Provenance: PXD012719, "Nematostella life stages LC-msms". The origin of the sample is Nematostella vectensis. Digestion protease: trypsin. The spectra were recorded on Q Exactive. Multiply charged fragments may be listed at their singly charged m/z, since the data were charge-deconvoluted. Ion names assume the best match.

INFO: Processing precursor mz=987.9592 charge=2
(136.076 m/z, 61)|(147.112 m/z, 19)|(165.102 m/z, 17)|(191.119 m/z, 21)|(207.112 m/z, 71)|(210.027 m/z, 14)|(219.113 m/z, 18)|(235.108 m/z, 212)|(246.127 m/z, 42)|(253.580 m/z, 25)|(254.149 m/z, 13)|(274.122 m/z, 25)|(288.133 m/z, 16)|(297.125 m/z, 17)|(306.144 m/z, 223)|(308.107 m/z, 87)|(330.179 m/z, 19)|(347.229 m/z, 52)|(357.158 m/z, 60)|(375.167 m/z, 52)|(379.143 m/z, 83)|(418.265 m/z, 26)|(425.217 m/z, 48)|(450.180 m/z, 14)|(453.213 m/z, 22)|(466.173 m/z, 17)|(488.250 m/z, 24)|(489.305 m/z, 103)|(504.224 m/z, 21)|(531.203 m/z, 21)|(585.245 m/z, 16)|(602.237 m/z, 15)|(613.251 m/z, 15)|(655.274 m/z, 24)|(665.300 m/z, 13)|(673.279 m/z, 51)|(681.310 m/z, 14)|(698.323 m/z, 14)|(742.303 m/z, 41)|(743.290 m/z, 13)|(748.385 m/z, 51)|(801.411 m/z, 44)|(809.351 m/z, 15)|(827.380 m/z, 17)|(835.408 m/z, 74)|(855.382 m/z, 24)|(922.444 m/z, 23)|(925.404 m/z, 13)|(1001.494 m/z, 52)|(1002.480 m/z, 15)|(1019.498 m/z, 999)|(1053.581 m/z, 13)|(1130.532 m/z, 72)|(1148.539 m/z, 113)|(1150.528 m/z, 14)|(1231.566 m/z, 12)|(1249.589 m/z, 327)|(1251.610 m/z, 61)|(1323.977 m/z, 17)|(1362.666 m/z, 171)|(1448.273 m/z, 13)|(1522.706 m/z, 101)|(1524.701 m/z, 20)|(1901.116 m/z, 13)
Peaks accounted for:
147.112 y1
347.229 y3
418.265 y4
489.305 y5
748.385 y8
835.408 y9
922.444 y10
1019.498 y11
1148.539 y12
1249.589 y13
1362.666 y14
1522.706 y15
235.108 b2
306.144 b3
453.213 b4
613.251 b5
827.380 b7
1001.494 y11-H2O
1002.480 y11-NH3
1130.532 y12-H2O
1231.566 y13-H2O
288.133 b3-H2O
207.112 a2
425.217 a4
585.245 a5
191.119 int(AF-CO)
219.113 int(AF)
246.127 int(C(cam)L-CO)
274.122 int(C(cam)L)
308.107 int(FC(cam))
357.158 int(C(cam)LT-H2O)
375.167 int(C(cam)LT)
379.143 int(AFC(cam))
450.180 int(AAFC(cam))
531.203 int(PSSGSD)
136.076 imm Y
Peptide: YAAFC(cam)LTEPSSGSDAASIK, probability 0.99
Modifications: carbamidomethylation on C5; Molecular formula: C85H131N21O31S; Theoretical neutral mass: 1973.9041 Da; Error: -0.1 ppm; Share of listed intensity explained: 85%; Cleavages seen: 14 of 18; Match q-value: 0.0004; Measured neutral mass: 1973.904 Da